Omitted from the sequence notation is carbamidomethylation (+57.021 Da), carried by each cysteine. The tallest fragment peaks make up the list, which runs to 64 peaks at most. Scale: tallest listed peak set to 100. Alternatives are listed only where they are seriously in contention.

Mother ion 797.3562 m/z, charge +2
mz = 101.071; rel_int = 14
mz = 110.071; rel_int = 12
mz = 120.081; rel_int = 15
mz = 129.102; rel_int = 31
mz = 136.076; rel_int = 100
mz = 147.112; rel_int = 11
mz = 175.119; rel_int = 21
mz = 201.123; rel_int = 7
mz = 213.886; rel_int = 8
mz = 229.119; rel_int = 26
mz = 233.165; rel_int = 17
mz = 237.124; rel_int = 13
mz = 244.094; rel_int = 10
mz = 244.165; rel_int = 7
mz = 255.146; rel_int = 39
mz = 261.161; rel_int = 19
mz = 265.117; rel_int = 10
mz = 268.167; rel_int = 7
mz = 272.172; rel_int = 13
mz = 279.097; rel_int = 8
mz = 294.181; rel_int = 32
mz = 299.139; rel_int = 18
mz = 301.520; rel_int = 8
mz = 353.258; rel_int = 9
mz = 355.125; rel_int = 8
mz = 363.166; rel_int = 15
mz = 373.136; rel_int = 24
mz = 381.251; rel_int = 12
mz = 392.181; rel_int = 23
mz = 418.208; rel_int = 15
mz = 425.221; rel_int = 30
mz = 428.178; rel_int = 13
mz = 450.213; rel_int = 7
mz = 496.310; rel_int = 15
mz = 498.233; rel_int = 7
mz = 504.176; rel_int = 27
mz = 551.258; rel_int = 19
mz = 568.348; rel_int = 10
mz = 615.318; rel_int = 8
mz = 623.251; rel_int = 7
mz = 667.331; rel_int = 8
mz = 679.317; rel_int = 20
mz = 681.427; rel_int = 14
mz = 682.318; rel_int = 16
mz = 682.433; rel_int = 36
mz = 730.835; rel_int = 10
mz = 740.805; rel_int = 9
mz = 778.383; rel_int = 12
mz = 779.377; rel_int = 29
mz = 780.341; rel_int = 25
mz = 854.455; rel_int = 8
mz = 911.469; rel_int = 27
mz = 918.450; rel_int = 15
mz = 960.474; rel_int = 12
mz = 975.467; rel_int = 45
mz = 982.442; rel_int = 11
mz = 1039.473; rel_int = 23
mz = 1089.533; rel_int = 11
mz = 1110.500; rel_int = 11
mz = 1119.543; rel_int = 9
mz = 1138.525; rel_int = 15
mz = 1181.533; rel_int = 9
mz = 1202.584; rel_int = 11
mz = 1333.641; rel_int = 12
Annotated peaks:
  175.12 y_1+ +R
  450.21 y_3+ +M[Oxidation]Q
  551.26 y_4+ +T
  679.32 y_5+ +Q
  778.38 y_6+ +V
  982.44 y_8+ +GM[Oxidation]
  1039.47 y_9+ +G
  740.81 y_12++ +DYY
  229.12 b_2+ +ID
  392.18 b_3+ +Y
  615.32 y_5-CH4SO+
  918.45 y_8-CH4SO+
  975.47 y_9-CH4SO+
  1138.53 y_10-CH4SO+
  201.12 a_2+
  101.07 immonium Q
  136.08 immonium Y
Candidates:
1. IDYYGGM[Oxidation]VQTM[Oxidation]QR	firm, 99%
Chemical formula: C67H104N18O23S2
Backbone bonds with an ion: 10 of 12
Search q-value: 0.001
Source protein: Counting factor associated protein D (DPMN_137614, A0A9D4JHU1)
Location: 71-83
Neutral mass: 1592.698 Da
Stretches of unproven order: G6-M7, M11-Q12

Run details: The sample analysed here came from Dreissena rostriformis bugensis. The digest was prepared with trypsin. Data were collected on Q Exactive HF-X.